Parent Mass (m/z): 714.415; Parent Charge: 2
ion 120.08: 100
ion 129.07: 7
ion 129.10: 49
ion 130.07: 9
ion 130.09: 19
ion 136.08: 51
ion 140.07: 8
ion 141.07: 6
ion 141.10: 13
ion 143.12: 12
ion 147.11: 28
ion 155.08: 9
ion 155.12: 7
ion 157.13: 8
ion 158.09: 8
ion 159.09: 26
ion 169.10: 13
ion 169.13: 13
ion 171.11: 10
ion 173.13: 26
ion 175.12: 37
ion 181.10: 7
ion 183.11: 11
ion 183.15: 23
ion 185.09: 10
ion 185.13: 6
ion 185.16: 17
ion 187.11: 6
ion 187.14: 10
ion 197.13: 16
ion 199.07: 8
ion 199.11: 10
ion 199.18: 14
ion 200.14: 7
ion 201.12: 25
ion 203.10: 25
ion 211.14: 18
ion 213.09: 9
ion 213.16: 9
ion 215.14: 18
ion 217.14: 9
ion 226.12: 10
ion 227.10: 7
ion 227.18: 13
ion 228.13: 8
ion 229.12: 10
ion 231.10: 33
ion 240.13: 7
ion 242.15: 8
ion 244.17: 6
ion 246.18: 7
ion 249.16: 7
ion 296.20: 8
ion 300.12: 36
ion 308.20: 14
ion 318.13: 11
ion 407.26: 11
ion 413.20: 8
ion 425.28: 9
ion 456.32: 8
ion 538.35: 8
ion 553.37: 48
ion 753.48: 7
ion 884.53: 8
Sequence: TESILMSLPPIVK - good, 95%
Modifications: none
Theoretical neutral mass: 1426.8105 Da
Backbone bonds with an ion: 8 of 12
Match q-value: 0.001
Residues the ladder does not order: T1-E2, S7-L8, P10-I11
Explained peaks:
ion 120.08: 100 unassigned
ion 129.07: 7 unassigned
ion 129.10: 49 y1-H2O
ion 130.07: 9 unassigned
ion 130.09: 19 y1-NH3
ion 136.08: 51 unassigned
ion 140.07: 8 unassigned
ion 141.07: 6 unassigned
ion 141.10: 13 unassigned
ion 143.12: 12 unassigned
ion 147.11: 28 y1
ion 155.08: 9 unassigned
ion 155.12: 7 unassigned
ion 157.13: 8 unassigned
ion 158.09: 8 unassigned
ion 159.09: 26 unassigned
ion 169.10: 13 unassigned
ion 169.13: 13 unassigned
ion 171.11: 10 unassigned
ion 173.13: 26 unassigned
ion 175.12: 37 unassigned
ion 181.10: 7 unassigned
ion 183.11: 11 unassigned
ion 183.15: 23 unassigned
ion 185.09: 10 unassigned
ion 185.13: 6 unassigned
ion 185.16: 17 unassigned
ion 187.11: 6 unassigned
ion 187.14: 10 unassigned
ion 197.13: 16 unassigned
ion 199.07: 8 unassigned
ion 199.11: 10 unassigned
ion 199.18: 14 unassigned
ion 200.14: 7 unassigned
ion 201.12: 25 unassigned
ion 203.10: 25 a2
ion 211.14: 18 unassigned
ion 213.09: 9 b2-H2O
ion 213.16: 9 unassigned
ion 215.14: 18 unassigned
ion 217.14: 9 unassigned
ion 226.12: 10 unassigned
ion 227.10: 7 unassigned
ion 227.18: 13 unassigned
ion 228.13: 8 unassigned
ion 229.12: 10 unassigned
ion 231.10: 33 b2
ion 240.13: 7 unassigned
ion 242.15: 8 unassigned
ion 244.17: 6 unassigned
ion 246.18: 7 y2
ion 249.16: 7 unassigned
ion 296.20: 8 unassigned
ion 300.12: 36 b3-H2O
ion 308.20: 14 int LPP
ion 318.13: 11 b3
ion 407.26: 11 int PPIV
ion 413.20: 8 b4-H2O
ion 425.28: 9 unassigned
ion 456.32: 8 y4
ion 538.35: 8 unassigned
ion 553.37: 48 y5
ion 753.48: 7 y7
ion 884.53: 8 y8

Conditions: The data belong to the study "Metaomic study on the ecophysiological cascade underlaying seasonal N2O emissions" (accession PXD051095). Sample details: organism: wastewater treatment plant microbial community; extract: total protein, tryptic peptides. The protein sample was treated with trypsin for digestion. Peptides were fragmented with HCD and the spectra were recorded on Q Exactive Plus.